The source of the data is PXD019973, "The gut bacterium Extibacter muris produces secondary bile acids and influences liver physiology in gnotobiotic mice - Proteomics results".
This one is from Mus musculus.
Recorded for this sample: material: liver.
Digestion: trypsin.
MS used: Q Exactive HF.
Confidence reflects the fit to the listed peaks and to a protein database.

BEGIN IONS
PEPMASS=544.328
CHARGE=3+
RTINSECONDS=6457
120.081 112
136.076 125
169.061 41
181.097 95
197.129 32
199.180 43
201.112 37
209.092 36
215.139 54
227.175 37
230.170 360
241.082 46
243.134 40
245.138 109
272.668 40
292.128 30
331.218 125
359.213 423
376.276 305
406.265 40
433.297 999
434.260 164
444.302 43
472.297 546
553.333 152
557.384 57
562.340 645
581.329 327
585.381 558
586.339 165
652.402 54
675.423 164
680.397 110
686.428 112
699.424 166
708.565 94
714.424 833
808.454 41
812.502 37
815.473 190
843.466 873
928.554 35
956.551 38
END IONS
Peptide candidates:
* [+229.1629]-ELLEELLEGK[+229.1629] (99%)
Backbone bonds with an ion: 9 of 9; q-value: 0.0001; Protein match: Cingulin (Cgn, P59242); Protein positions: 462-471
Ions assigned: int. LL-CO 199.180, int. LE-CO 215.139, int. LL 227.175, tag ion 230.170, int. LE 243.134, y3-H2O(2+) 272.668, a1 331.218, b1 359.213, y1 376.276, y2 433.297, a2 444.302, b2 472.297, a3 557.384, y3 562.340, b3 585.381, y4 675.423, a4 686.428, b4 714.424, a5 815.473, b5 843.466, a6 928.554, b6 956.551